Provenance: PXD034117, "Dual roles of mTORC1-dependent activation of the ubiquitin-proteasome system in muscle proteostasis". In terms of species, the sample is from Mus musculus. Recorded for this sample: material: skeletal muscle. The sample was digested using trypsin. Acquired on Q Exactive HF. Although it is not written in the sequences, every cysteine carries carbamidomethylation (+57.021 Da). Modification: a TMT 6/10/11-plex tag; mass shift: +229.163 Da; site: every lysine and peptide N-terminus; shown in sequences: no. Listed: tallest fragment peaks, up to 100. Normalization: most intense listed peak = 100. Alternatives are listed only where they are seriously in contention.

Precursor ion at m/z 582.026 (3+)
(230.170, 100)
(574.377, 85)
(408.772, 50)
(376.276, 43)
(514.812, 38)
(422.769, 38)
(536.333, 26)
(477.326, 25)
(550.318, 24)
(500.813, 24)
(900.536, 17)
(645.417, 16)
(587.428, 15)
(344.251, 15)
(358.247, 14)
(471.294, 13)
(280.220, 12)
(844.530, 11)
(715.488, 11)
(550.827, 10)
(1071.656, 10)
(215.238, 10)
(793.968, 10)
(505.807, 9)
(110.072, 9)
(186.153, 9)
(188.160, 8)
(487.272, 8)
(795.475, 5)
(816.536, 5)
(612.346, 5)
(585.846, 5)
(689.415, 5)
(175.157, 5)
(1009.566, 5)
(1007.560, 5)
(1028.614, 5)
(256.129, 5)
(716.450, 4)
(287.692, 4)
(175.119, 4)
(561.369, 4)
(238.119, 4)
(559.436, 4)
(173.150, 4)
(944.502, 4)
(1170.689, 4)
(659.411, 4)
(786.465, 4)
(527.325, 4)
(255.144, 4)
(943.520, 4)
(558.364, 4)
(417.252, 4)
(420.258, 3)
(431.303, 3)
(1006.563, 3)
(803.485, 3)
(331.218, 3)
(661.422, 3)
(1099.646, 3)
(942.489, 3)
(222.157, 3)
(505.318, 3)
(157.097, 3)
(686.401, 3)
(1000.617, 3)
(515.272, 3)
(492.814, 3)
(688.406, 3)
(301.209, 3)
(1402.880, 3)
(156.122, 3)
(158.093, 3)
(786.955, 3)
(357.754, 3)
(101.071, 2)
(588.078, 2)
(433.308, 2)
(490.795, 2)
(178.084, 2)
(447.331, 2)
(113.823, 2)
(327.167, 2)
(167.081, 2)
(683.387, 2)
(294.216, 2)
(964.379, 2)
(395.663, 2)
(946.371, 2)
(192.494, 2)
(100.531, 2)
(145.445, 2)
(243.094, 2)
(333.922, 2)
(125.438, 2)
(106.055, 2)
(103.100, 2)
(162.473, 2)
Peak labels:
376.276,y1
477.326,y2
574.377,y3
287.692,y3^2+
645.417,y4
716.450,y5
803.485,y6
900.536,y7
587.428,b1
294.216,b1^2+
715.488,b2
358.247,b2^2+
844.530,b3
422.769,b3^2+
471.294,b4^2+
1028.614,b5
514.812,b5^2+
1099.646,b6
1170.689,b7
585.846,b7^2+
505.807,b5-H2O^2+
559.436,a1
816.536,a3
1000.617,a5
1071.656,a6
238.119,int(PSA-H2O)
256.129,int(PSA)
327.167,int(PSAA)
101.071,immonium Q
230.170,intact tag
Top candidate: KQEPSAAPTK - near certain
Calculated mass: 1743.0499 Da
Explained intensity: 57%
Bond coverage: 9 of 9
Protein match: Protein phosphatase 1 regulatory subunit 12B (Ppp1r12b, Q8BG95)
Protein's organism: Mus musculus
Observed mass: 1743.056 Da